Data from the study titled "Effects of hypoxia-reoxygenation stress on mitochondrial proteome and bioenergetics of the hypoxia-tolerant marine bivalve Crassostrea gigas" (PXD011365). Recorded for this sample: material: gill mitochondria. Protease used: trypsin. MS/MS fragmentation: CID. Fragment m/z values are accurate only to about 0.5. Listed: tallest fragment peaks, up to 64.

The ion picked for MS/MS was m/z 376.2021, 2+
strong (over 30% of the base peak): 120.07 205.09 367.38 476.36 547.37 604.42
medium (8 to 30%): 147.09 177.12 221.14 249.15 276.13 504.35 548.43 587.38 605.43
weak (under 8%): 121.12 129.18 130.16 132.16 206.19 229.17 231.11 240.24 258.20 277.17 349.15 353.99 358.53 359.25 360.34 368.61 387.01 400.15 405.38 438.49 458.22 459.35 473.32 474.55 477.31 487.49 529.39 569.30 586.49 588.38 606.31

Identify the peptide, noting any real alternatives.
{"FGATVEK": "99%"}

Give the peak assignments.
- y(1), 147.09
- y(4), 476.36
- y(5), 547.37
- y(6), 604.42
- b(2), 205.09
- y(1)-H2O, 129.18
- y(1)-NH3, 130.16
- y(5)-H2O, 529.39
- y(6)-H2O, 586.49
- b(4)-H2O, 359.25
- a(2), 177.12
- y(2) or b(3), 276.13
- b(6)-H2O or y(6)-NH3, 587.38
- p-H2O^2, 367.38
- b(4)-H2O iso1, 360.34
- y(4) iso1, 477.31
- y(5) iso1, 548.43

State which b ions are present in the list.
b2.

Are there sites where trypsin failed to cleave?
No missed cleavages.